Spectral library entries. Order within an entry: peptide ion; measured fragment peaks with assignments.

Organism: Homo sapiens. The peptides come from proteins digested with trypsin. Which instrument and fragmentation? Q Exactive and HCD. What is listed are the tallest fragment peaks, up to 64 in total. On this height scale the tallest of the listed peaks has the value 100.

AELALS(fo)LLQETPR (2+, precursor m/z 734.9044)
132.101 (1)
133.060 (2)
136.075 (2)
157.133 (2)
158.964 (5)
173.092 (3) [a2+]
175.119 (4) [y1+]
185.128 (2)
201.087 (11) [b2+]
228.133 (2)
261.160 (4)
272.171 (5) [y2+]
288.202 (2)
311.124 (2)
314.170 (9) [b3+]
373.220 (3) [y3+]
385.208 (4) [b4+]
415.229 (1)
496.273 (1)
502.258 (3) [y4+]
567.312 (2)
586.252 (4)
630.319 (7) [y5+]
634.269 (2)
642.393 (1)
642.784 (2)
643.276 (4)
643.398 (2)
661.283 (21)
670.423 (100)
673.279 (2)
691.292 (26)
702.755 (2)
705.314 (2)
716.402 (2)
717.414 (3)
723.362 (1)
726.834 (2)
743.406 (5) [y6+]
856.485 (2) [y7+]
971.514 (14) [y8+]
1038.591 (3)
1084.599 (9) [y9+]
1155.632 (7) [y10+]
1268.721 (1) [y11+]
ID confidence: 0.90